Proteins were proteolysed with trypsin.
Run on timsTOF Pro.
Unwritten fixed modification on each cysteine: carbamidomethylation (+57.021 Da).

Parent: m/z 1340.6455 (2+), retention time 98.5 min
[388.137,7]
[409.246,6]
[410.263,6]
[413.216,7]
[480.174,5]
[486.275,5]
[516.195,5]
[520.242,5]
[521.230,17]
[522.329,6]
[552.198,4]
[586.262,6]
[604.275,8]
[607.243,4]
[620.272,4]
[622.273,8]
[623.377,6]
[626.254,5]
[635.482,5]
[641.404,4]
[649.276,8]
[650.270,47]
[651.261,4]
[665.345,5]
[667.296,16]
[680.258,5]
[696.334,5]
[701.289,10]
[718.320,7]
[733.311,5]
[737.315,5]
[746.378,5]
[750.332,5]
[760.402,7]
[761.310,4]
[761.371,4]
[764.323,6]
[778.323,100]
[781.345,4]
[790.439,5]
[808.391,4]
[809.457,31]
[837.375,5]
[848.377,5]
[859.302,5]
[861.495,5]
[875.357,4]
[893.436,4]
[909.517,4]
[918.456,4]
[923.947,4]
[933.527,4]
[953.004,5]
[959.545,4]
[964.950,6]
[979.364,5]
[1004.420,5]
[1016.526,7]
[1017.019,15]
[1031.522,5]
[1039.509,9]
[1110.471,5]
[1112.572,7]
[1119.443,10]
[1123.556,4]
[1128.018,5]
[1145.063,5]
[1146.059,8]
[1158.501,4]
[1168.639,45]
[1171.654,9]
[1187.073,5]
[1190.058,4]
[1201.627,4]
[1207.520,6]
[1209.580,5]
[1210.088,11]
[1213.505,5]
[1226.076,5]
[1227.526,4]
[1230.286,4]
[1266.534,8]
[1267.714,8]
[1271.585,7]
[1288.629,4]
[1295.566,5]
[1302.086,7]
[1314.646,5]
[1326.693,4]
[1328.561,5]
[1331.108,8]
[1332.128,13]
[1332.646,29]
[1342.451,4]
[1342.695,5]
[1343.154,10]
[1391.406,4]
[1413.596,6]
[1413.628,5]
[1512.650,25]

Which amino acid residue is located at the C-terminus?
Lysine, i.e. K.

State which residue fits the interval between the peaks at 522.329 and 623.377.
gap=101.048; residue=threonine (T); residue mass=101.048

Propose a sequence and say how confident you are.
YVEEEQPEDFFVPYVWTLVYK
ID confidence: confident
Other contenders: n/a

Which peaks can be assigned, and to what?
778.323: b6
650.270: b5
1168.639: y9
809.457: y6
1512.650: b12
521.230: b4
1332.128: p-17(2+)
1210.088: y19(2+) 13C
1119.443: b9
1266.534: b10
1267.714: y10
622.273: a5
388.137: internal-EEE
760.402: internal-PYVWTL
409.246: y3
522.329: y4
1413.596: b11
623.377: y5
1145.063: y18(2+)
1209.580: y19(2+)
1004.420: b8
516.195: internal-EEEQ
750.332: a6
761.310: b6-17